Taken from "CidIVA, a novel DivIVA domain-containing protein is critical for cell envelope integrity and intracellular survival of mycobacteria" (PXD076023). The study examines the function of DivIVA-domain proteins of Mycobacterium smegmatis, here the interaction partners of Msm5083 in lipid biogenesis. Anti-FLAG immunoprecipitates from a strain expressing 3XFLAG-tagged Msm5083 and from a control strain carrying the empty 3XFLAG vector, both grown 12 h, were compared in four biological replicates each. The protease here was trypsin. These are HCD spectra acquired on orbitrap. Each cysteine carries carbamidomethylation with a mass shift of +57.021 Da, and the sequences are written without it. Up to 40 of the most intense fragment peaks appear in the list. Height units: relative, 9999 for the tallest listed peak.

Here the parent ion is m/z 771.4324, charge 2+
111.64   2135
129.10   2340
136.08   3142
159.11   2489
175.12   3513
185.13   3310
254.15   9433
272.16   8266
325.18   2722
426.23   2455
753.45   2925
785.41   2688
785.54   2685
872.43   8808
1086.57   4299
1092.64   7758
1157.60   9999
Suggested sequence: LSAIATISPADIVDR (prob. 90%)
Formula: C67H116N18O23
Error: +2.7 ppm
Matched intensity: 64%
Cleavages seen: 6 of 14
Precursor neutral mass: 1540.850 Da
Order not shown by the fragments: L1-A3, T6-I7, P9-D14
What each peak is:
y1+	175.12
y7+	785.41
y8+	872.43
y10+	1086.57
y11+	1157.60
b3+	272.16
b3-H2O+	254.15
internal AI	185.13